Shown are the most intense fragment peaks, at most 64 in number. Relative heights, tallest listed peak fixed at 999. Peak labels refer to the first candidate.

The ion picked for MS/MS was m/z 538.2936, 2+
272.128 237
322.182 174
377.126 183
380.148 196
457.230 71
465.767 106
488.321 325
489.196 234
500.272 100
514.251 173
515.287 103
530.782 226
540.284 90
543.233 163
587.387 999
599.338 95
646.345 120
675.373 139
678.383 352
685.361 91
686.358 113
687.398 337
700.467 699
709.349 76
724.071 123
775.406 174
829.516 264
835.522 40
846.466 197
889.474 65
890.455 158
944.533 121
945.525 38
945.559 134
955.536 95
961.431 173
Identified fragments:
internal DELV 457.230
y4 488.321
b4 489.196
y5 587.387
y6 700.467
y7 829.516
y8 944.533
What it could be:
  MDELVVLTR - 99%
Modified residues: none | Theoretical neutral mass: 1074.5743 Da | Precursor mass error: -1.6 ppm | Intensity explained: 39% | Backbone bonds with an ion: 5 of 8 | Observed mass: 1074.573 Da | Residues whose order the peaks leave open: V6-R9

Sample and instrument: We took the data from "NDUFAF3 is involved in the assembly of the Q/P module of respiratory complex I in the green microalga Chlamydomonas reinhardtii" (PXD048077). The analysed material came from Chlamydomonas reinhardtii. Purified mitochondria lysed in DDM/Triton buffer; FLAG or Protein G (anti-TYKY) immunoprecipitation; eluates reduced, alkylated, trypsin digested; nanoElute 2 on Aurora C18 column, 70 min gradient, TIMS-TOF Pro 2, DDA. Conditions of this sample: material: purified mitochondria; extract: immunoprecipitation eluate. Digestion was done with trypsin. For these measurements the instrument was Q Exactive.